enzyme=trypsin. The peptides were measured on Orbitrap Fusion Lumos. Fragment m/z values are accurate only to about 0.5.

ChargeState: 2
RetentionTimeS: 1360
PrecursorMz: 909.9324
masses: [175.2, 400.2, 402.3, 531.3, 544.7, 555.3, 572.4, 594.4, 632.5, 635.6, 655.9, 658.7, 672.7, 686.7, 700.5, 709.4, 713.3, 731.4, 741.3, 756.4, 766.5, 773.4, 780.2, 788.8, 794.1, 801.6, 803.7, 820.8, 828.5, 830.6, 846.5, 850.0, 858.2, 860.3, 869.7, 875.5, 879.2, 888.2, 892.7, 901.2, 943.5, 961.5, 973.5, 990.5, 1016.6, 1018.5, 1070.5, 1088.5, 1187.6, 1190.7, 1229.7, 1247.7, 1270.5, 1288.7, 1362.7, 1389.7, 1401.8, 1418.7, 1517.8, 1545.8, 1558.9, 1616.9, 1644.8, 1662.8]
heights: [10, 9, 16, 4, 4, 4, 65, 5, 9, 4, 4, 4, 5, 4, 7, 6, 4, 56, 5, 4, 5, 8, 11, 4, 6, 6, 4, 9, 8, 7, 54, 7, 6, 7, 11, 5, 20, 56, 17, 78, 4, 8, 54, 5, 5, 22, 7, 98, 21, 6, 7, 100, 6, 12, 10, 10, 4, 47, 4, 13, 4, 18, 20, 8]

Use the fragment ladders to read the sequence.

In neutral form, the 2+ precursor at m/z 909.9324 has a mass of 1817.850 Da.

y series, reading in from the C-terminus, initial value water plus a proton (19.018):
y1 175.2: +156.2 = R
y3 402.3: +227.1 = possibly A + R, or K/Q + V, or L/I + N (order not shown)
y4 531.3: +129.0 = E
y5 632.5: +101.2 = T
y6 731.4: +98.9 = V
y7 846.5: +115.1 = D
y8 961.5: +115.0 = D
y9 1018.5: +57.0 = G
y11 1190.7: +172.2 = possibly A + T, or D + G (order not shown)
y12 1247.7: +57.0 = G
y13 1362.7: +115.0 = D
Gap between the last y ion and the whole peptide (MH+): 456.2 = an open gap

The b ladder begins at 1.007 (a proton) and is read from the N-terminus:
b? 400.2: +399.2 = an open gap
b? 572.4: +172.2 = possibly A + T, or D + G (order not shown)
b? 801.6: +229.2 = possibly D + N, or K/Q + T (order not shown)
b? 973.5: +171.9 = possibly A + T, or D + G (order not shown)
b? 1088.5: +115.0 = D
b? 1187.6: +99.1 = V
b? 1288.7: +101.1 = T
b? 1545.8: +257.1 = possibly A + W, or C(+57.02) + P, or E + K/Q, or R + T (order not shown)
b? 1644.8: +99.0 = V
Final b -> MH+ less water: 156.0 = R

From b 400.2, y 1362.7 and the neutral mass: 57.0 = G
From b 1545.8, y 402.3 and the neutral mass: 128.2 = K/Q

The steps fix (399.2 Da)GDG(172.2 Da)GDDVTE(K/Q)VR, where a mass stands for residues that they leave open.

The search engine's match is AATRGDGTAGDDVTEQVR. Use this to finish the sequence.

399.2 = AATR (calculated 399.223)
172.2 = TA (calculated 172.085)
Whole peptide: calculated 1817.850 Da, measured 1817.850.

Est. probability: 0.99
Ion assignments: 175.2 is y1 | 400.2 is b4 | 402.3 is y3 | 531.3 is y4 | 555.3 is b6-NH3 | 572.4 is b6 | 594.4 is b13(2+) | 632.5 is y5 | 709.4 is b15(2+) | 713.3 is b8-NH3 | 731.4 is y6 | 801.6 is b9 | 828.5 is y7-H2O | 846.5 is y7 | 901.2 is parent-H2O(2+) | 943.5 is y8-H2O | 961.5 is y8 | 973.5 is b11 | 1018.5 is y9 | 1070.5 is b12-H2O | 1088.5 is b12 | 1187.6 is b13 | 1190.7 is y11 | 1229.7 is y12-H2O | 1247.7 is y12 | 1270.5 is b14-H2O | 1288.7 is b14 | 1362.7 is y13 | 1389.7 is a15 | 1401.8 is y14-H2O | 1517.8 is a16 | 1545.8 is b16 | 1558.9 is y15-NH3 | 1616.9 is a17 | 1644.8 is b17